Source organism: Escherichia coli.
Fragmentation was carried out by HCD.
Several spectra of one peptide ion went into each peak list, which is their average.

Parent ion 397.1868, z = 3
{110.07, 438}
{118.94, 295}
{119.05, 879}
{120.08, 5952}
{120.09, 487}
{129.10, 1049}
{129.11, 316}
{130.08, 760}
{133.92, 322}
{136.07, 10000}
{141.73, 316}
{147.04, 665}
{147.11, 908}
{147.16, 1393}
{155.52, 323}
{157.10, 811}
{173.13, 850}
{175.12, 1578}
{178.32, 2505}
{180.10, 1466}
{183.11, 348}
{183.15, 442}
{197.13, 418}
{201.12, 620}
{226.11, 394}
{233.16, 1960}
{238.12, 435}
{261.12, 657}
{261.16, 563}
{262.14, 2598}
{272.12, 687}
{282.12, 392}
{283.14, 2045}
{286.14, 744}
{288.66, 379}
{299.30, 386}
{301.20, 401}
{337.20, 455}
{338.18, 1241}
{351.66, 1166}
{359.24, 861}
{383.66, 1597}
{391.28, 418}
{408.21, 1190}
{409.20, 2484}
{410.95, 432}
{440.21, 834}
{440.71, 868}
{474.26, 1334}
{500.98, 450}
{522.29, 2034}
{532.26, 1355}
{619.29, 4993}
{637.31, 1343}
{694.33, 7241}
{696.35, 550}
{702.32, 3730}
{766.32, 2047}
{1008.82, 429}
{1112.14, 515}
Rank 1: YFLM(+15.99)SGHYR
Est. probability: 99%
Mods: oxidation on M4 | Theoretical neutral mass: 1188.5386 Da | Explained intensity: 49% | Protein match: Cysteine--tRNA ligase (cysS, P21888) | Position in protein: 291-299 | Organism: Escherichia coli | Residues the ladder does not order: Y1-F2
Fragment matches: {"175.12": "y(1)", "338.18": "y(2)", "238.12": "y(3)^2", "532.26": "y(4)", "619.29": "y(5)", "766.32": "y(6)", "383.66": "y(6)^2", "440.21": "y(7)^2", "702.32": "y(6)-CH4SO", "351.66": "y(6)-CH4SO^2", "408.21": "y(7)-CH4SO^2", "283.14": "a(2)", "282.12": "int. SGH", "110.07": "imm H", "120.08": "imm F", "129.11": "imm R", "136.07": "imm Y", "440.71": "y(7)^2 M+1"}